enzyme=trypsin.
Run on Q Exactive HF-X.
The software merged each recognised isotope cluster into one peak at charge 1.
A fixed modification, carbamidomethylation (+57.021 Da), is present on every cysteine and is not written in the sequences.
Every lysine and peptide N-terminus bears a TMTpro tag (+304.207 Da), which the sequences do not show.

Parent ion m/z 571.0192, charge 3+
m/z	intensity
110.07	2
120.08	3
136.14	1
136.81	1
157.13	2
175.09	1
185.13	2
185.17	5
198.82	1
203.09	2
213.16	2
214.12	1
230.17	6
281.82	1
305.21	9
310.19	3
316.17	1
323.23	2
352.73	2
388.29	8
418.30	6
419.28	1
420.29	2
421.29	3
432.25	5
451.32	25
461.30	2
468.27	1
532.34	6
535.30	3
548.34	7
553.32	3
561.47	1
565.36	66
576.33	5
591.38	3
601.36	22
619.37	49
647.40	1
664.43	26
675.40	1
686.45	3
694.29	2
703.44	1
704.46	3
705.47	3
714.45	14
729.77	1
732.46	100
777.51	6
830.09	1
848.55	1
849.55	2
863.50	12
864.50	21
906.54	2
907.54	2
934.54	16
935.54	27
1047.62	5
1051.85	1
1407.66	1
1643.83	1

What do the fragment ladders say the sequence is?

With m/z 571.0192 and charge 3+, the precursor has a neutral mass of 1710.036 Da.

y ladder as read from the C-terminus, with water plus a proton (19.018) as the base:
y1 451.32: +432.30 = K(+304.21)
y2 565.36: +114.04 = N
y3 664.43: +99.07 = V
y4 777.51: +113.08 = L/I
y5 848.55: +71.04 = A
Spacing between the final y ion and MH+: 862.49 = an unresolved gap

b ions, from the N-terminus, starting at a proton (1.007):
b1 418.30: +417.29 = L/I with the terminal +304.21
b2 532.34: +114.04 = N
b3 619.37: +87.03 = S
b4 732.46: +113.09 = L/I
b5 863.50: +131.04 = M
b6 934.54: +71.04 = A
b7 1047.62: +113.08 = L/I
Interval from the last b ion to the full peptide (MH+ less H2O): 645.41 = an unresolved gap

The spectrum is assigned to LNSLMALVNK, calculated mass 1710.036 Da. The masses do not tell L from I, so that choice is not read from the ladders.

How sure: very high
What each peak is: 732.46 = b4; 565.36 = y2; 619.37 = b3; 664.43 = y3; 451.32 = y1; 601.36 = b3-H2O; 934.54 = b6; 714.45 = b4-H2O; 863.50 = b5; 305.21 = cleaved tag; 548.34 = y2-NH3; 532.34 = b2; 418.30 = b1; 777.51 = y4; 185.17 = int(LV-CO); 1047.62 = b7; 704.46 = a4; 591.38 = a3; 157.13 = int(AL-CO); 203.09 = int(MA); 213.16 = int(LV); 907.54 = a6 13C; 906.54 = a6; 185.13 = int(AL); 175.09 = int(MA-CO); 647.40 = y3-NH3; 848.55 = y5; 214.12 = int(VN); 316.17 = int(LMA)